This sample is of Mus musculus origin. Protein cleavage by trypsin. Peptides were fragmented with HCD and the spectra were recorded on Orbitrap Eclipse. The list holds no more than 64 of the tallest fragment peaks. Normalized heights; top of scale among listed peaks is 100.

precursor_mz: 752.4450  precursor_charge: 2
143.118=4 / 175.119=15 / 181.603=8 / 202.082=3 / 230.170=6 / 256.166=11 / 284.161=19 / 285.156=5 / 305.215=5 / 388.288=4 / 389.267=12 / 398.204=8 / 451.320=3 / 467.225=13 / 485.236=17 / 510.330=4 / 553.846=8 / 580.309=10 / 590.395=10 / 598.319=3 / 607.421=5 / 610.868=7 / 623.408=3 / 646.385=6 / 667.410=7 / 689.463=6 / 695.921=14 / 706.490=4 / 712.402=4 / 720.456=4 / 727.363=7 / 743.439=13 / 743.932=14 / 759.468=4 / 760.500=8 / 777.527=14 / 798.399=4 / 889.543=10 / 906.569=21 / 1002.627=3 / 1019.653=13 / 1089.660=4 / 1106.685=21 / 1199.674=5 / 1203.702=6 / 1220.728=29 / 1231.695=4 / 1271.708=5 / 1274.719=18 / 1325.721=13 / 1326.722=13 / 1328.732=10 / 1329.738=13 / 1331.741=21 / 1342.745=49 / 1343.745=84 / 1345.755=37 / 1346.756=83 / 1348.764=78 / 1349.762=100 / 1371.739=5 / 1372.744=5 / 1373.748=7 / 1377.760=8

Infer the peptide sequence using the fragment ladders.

The precursor ion (m/z 752.4450, charge 2+) has a neutral mass of 1502.875 Da.

Series: y; read from: C-terminus; start: water plus a proton (19.018):
y1 175.119: +156.101 = R
y2 607.421: +432.302 = K(+304.21)
y3 706.490: +99.069 = V
y4 777.527: +71.037 = A
y5 906.569: +129.042 = E
y6 1019.653: +113.084 = L/I
y7 1106.685: +87.032 = S
y8 1220.728: +114.043 = N
From: last y ion; to: whole peptide (MH+); difference: 283.15 = a gap, left open

Take a proton (1.007) as the start and read the b series from the N-terminus:
b 284.161: +283.154 = a gap, left open
b 398.204: +114.043 = N
b 485.236: +87.032 = S
b 598.319: +113.083 = L/I
b 727.363: +129.044 = E
b 798.399: +71.036 = A
(MH+ - H2O) less the final b ion: 687.47 = a gap, left open

So far the sequence reads <gap 283.154>NSLEAVK[+304.2071]R, with masses in place of the unread parts. L stands for leucine or isoleucine, which have the same mass.

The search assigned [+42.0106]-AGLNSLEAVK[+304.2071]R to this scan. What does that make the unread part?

The gap of 283.154 is [+42.0106]-AGL, calculated 283.153.
Its calculated mass is 1502.874 Da, and the precursor gives 1502.875.

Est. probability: 0.99
Peak annotations:
y1+ 175.119
y2+ 607.421
y3+ 706.490
y4+ 777.527
y5+ 906.569
y6+ 1019.653
y6++ 510.330
y7+ 1106.685
y7++ 553.846
y8+ 1220.728
y8++ 610.868
y9++ 667.410
y10++ 695.921
b3+ 284.161
b4+ 398.204
b5+ 485.236
b6+ 598.319
b7+ 727.363
b8+ 798.399
y2-NH3+ 590.395
y3-NH3+ 689.463
y4-NH3+ 760.500
y5-NH3+ 889.543
y6-NH3+ 1002.627
y7-NH3+ 1089.660
y8-NH3+ 1203.702
b5-H2O+ 467.225
b6-H2O+ 580.309
a3+ 256.166
p-H2O++ 743.439
p-NH3++ 743.932
internal-GLN 285.156
intact tag 305.215